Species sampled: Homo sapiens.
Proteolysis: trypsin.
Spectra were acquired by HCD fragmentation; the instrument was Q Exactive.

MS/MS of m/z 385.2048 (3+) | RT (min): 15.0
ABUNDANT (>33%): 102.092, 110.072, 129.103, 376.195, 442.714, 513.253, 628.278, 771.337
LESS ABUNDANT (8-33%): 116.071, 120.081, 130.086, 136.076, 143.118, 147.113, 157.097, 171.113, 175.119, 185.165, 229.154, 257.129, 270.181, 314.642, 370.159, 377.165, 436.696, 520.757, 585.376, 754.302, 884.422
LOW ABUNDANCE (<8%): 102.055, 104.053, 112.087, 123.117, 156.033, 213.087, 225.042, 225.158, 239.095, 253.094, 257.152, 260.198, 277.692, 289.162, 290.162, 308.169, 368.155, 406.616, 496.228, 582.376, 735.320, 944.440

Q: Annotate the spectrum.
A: 175.119 = y1, 289.162 = y2, 376.195 = y3, 513.253 = y4, 257.129 = y4²⁺, 628.278 = y5, 314.642 = y5²⁺, 771.337 = y6, 884.422 = y7, 442.714 = y7²⁺, 520.757 = y9²⁺, 171.113 = b2, 270.181 = b3, 496.228 = y4-NH3, 377.165 = y6-H2O²⁺, 143.118 = a2, 129.103 = internal GV-CO, 157.097 = internal GV, 253.094 = internal DH, 110.072 = Imm-H, 112.087 = Imm-R-NH3

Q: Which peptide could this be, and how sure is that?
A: LGVIE[Methyl]DHSNR, 0.90